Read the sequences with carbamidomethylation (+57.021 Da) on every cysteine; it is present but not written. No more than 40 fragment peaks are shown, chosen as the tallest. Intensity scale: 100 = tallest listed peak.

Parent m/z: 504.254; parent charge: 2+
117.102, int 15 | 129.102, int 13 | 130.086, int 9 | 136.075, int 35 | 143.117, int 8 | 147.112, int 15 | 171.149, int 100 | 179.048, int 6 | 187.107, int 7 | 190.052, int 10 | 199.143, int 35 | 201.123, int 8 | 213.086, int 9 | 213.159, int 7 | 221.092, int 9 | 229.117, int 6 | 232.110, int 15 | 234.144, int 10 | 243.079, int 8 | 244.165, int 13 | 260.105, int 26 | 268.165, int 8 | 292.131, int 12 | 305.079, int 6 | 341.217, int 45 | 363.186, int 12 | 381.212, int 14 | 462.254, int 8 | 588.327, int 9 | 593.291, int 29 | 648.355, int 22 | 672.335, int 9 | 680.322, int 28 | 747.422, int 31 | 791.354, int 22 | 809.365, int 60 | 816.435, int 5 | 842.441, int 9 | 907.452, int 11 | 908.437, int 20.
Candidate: VVESPDFSK
Confidence in the match: 99%
Chemical formula: C45H70N10O16
Calculated monoisotopic mass: 1006.4971 Da
Matched intensity: 52%
Bonds covered: 7 of 8
Fragment matches:
171.149 → a2
809.365 → y7
199.143 → b2
593.291 → y5
680.322 → y6
791.354 → y7-H2O
908.437 → y8
147.112 → y1
381.212 → y3
129.102 → y1-H2O
234.144 → y2
213.086 → int PD
130.086 → y1-NH3
201.123 → int VE-CO
229.117 → int VE

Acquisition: Taxon: Homo sapiens. Sample details: material: colorectal tissue, microdissected cells (FFPE); clinical group: normal mucosa. The protein sample was treated with trypsin for digestion. For these spectra the fragmentation method was HCD.